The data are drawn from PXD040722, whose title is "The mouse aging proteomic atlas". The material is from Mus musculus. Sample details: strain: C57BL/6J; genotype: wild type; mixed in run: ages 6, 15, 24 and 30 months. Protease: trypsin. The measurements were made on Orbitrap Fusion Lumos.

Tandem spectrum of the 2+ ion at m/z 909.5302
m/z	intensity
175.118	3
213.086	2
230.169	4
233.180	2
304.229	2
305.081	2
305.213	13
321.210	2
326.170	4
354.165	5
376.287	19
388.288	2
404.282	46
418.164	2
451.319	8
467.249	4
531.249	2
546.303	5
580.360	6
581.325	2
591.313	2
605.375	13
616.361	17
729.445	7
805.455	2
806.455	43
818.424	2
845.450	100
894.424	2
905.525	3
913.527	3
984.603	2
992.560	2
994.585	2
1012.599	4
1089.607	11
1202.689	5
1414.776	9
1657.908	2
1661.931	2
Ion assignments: 451.319 y1 +K(tmtpro); 580.360 y2 +E; 806.455 y4 +PE; 905.525 y5 +V; 992.560 y6 +S; 1089.607 y7 +P; 1202.689 y8 +L; 1414.776 y10 +PD; 404.282 b1 +(tmtpro)-V; 616.361 b3 +PD; 729.445 b4 +L; 913.527 b6 +PS; 1012.599 b7 +V; 994.585 b7-H2O; 376.287 a1; 984.603 a7; 213.086 PD internal; 326.170 PDL internal; 305.213 whole tag
Suggested sequence: (tmtpro)-VPDLPSVPEEK(tmtpro)
Confidence: 99%
Other possibilities: none
Chemical formula: C70[13C]14H138N14[15N]4O25 | Theoretical neutral mass: 1817.0432 Da | Share of listed intensity explained: 56% | Backbone bonds with an ion: 8 of 10 | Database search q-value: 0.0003 | Source protein: Transmembrane protein 52B (Tmem52b, Q0VBF2) | Location: 159-169 | Organism: Mus musculus | Order not fixed by the main ion series: P2-D3, P8-E9